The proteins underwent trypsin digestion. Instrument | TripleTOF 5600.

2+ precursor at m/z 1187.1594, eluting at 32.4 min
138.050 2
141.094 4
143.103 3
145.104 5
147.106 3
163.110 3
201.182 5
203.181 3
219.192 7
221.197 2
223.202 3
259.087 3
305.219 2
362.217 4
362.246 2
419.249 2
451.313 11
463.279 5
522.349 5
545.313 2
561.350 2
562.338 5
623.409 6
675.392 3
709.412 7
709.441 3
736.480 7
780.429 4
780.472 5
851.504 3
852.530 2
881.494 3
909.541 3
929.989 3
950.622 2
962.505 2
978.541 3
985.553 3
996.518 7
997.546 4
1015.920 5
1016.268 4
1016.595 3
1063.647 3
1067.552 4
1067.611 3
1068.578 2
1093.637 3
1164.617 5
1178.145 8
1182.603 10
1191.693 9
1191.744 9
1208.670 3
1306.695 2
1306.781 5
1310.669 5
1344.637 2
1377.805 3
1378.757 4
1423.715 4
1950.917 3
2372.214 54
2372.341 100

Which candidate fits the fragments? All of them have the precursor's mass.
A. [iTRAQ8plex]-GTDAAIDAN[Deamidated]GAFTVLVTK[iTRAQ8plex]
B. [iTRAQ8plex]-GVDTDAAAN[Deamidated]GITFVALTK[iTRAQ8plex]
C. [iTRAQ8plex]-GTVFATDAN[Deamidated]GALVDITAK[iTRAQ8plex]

Option C. Ion matches (b and y): 2 for A, 2 for B and 16 for C.

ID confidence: 95%
Peak labels:
451.31,y1
522.35,y2
623.41,y3
736.48,y4
851.50,y5
1063.65,y7
1191.74,y9
1377.81,y11
463.28,b2
562.34,b3
709.41,b4
881.49,b6
996.52,b7
1067.55,b8
1182.60,b9
1310.67,b11
1423.72,b12
997.55,y17-H2O(2+)
1178.15,precursor-H2O(2+)